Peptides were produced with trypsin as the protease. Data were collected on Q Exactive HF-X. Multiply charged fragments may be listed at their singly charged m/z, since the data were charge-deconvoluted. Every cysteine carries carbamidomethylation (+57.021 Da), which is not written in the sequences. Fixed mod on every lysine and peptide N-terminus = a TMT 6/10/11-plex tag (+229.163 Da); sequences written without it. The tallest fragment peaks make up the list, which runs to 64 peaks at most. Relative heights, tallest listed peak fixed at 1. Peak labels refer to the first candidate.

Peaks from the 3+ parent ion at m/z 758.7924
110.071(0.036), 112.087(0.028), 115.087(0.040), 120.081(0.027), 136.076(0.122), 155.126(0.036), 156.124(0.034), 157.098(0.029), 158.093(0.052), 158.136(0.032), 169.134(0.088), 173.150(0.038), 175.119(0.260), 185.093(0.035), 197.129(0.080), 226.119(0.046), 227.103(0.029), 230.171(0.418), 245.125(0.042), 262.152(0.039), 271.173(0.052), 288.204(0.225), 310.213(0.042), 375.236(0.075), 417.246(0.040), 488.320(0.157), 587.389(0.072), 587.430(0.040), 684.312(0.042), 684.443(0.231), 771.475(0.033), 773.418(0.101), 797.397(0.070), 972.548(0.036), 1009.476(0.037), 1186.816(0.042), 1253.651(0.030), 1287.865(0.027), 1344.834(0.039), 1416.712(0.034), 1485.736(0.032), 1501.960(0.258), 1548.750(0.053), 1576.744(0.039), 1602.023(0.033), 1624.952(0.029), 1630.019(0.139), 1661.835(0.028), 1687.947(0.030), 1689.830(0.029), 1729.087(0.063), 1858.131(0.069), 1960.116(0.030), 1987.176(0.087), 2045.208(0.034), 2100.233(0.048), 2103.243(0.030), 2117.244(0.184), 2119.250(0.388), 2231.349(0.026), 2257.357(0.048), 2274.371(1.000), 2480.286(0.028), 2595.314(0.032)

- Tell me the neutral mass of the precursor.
  The calculation (m/z − 1.00728) × 3 returns 2273.355 Da.

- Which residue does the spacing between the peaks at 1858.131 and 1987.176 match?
  The residue mass of glutamate (E) is 129.043, which matches the gap of 129.045.

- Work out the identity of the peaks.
  y1 +R = 175.12 | y2 +L = 288.20 | y3 +E = 417.25 | y6 +QVE = 773.42 | y12 = 1687.95 | b1 +K = 587.43 | b4 +IKE = 1186.82 | b5 +T = 1287.87 | b7 +VD = 1501.96 | b8 +Q = 1630.02 | b9 +V = 1729.09 | b10 +E = 1858.13 | b11 +E = 1987.18 | y1-NH3 = 158.09 | a8 = 1602.02 | prec = 2274.37 | imm R-NH3 = 112.09 | whole tag = 230.17

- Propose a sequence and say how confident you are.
  1) KIKETVDQVEELR (99%)

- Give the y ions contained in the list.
  y1, y2, y3, y6 and y12.

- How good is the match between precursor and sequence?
  Theoretical m/z 758.7927; mass error -0.4 ppm.

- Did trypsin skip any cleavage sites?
  The missed-cleavage count is 2, with no cut after K1 and K3.

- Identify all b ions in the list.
  b1, b4, b5, b7, b8, b9, b10 and b11.